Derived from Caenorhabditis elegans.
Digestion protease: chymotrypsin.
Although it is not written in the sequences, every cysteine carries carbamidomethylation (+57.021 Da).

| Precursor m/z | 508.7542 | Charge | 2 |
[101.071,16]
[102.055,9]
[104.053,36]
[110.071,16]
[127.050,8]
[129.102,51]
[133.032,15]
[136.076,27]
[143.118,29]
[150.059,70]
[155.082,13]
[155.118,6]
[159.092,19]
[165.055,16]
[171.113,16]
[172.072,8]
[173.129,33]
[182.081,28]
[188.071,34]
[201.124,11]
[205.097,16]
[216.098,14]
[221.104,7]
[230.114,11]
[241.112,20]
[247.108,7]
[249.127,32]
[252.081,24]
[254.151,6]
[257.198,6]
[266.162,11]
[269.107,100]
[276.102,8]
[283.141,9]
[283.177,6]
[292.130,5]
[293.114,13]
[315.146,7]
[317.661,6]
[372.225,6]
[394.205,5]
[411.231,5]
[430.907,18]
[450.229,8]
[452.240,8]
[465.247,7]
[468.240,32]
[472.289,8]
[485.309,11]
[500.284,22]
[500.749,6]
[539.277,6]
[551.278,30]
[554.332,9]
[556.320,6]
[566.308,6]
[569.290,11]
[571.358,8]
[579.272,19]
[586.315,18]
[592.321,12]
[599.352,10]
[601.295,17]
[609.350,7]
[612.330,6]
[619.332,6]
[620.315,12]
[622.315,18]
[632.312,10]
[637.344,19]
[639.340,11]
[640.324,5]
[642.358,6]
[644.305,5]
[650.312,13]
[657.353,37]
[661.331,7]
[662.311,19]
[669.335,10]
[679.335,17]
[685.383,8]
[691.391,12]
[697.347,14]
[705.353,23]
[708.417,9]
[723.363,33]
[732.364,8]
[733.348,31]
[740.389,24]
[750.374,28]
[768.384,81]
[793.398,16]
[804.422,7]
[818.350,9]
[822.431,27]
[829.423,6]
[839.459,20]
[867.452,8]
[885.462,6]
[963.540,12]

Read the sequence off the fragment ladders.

Since the precursor at m/z 508.7542 has charge 2+, its neutral mass is 1015.494 Da.

y series, reading in from the C-terminus, initial value water plus a proton (19.018):
y1 150.059: +131.041 = M
y2 249.127: +99.068 = V
y(n) 620.315: +371.188 = an open gap
y(n) 885.462: +265.147 = a gap (could be H + K, in either order)
MH+ exceeds the last y ion by 131.04, corresponding to M

b ions in order from the N-terminus, measured from a proton (1.007):
b2 269.107: +268.100 = a gap (could be H + M, in either order)
b4 468.240: +199.133 = a gap (could be A + K, in either order)
b5 569.290: +101.050 = T
b6 697.347: +128.057 = Q
b7 768.384: +71.037 = A
b8 867.452: +99.068 = V
The whole peptide (MH+ - H2O) lies 131.04 above the last b ion, matching M

The complement of y 885.462 lies 137.06 from b 269.107: H
The complement of y 620.315 lies 128.09 from b 269.107: K
The complement of y 620.315 lies 71.05 from b 468.240: A

The match is MHKATQAVM (calculated mass 1015.494 Da).

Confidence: high
Fragment matches: 101.071 imm Q, 104.053 imm M, 110.071 imm H, 150.059 y1, 241.112 a2, 249.127 y2, 269.107 b2, 450.229 b4-18, 468.240 b4, 551.278 b5-18, 569.290 b5, 620.315 y6, 679.335 b6-18, 697.347 b6, 740.389 a7, 750.374 b7-18, 768.384 b7, 839.459 a8, 867.452 b8, 885.462 y8